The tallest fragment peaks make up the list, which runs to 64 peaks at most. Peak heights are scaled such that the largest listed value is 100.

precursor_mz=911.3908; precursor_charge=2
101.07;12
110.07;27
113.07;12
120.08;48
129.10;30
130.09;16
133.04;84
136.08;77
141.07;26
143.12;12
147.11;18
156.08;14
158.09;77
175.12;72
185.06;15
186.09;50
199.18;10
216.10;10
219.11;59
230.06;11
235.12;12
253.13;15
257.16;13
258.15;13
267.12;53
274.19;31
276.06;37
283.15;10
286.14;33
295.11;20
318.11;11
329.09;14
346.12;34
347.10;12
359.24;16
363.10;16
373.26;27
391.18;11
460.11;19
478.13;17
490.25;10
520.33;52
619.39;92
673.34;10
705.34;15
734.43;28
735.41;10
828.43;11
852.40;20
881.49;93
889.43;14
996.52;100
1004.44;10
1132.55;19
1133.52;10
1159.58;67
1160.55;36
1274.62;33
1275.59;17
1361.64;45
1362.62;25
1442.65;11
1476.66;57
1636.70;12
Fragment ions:
- 120.08: Imm-F
- 133.04: Imm-C(cam)
- 136.08: Imm-Y
- 158.09: a2
- 175.12: y1
- 186.09: b2
- 257.16: y2-NH3
- 274.19: y2
- 276.06: int C[Carbamidomethyl]D
- 329.09: b3-NH3
- 346.12: b3
- 347.10: int AC[Carbamidomethyl]D
- 363.10: int C[Carbamidomethyl]DS
- 373.26: y3
- 478.13: int C[Carbamidomethyl]DSD
- 490.25: y8-NH3++
- 520.33: y4
- 619.39: y5
- 734.43: y6
- 881.49: y7
- 996.52: y8
- 1159.58: y9
- 1274.62: y10
- 1361.64: y11
- 1476.66: y12
- 1636.70: y13
What it could be:
- NAC[Carbamidomethyl]DSDYDFDVFVVR 99%
Calculated mass: 1820.7676 Da; Mass error: -0.3 ppm; Intensity explained: 63%; Backbone bonds with an ion: 13 of 14; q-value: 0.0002; Protein: NADH dehydrogenase [ubiquinone] flavoprotein 1, mitochondrial (Ndufv1, A0A8I6ALF5); Measured neutral mass: 1820.767 Da; Residues the ladder does not order: N1-A2

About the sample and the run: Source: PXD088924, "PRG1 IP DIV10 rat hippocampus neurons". Source organism: Rattus norvegicus. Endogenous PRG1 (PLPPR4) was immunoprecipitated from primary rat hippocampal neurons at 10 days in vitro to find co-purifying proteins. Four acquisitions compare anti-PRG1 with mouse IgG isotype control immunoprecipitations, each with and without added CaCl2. Sample details: material: primary hippocampal neurons, immunoprecipitate; time: 10 days in vitro. Protein digestion was performed with trypsin. Instrument of acquisition: Q Exactive HF-X. Peaks come from MaxQuant's processed lists, in which most multiply charged fragments are given as 1+.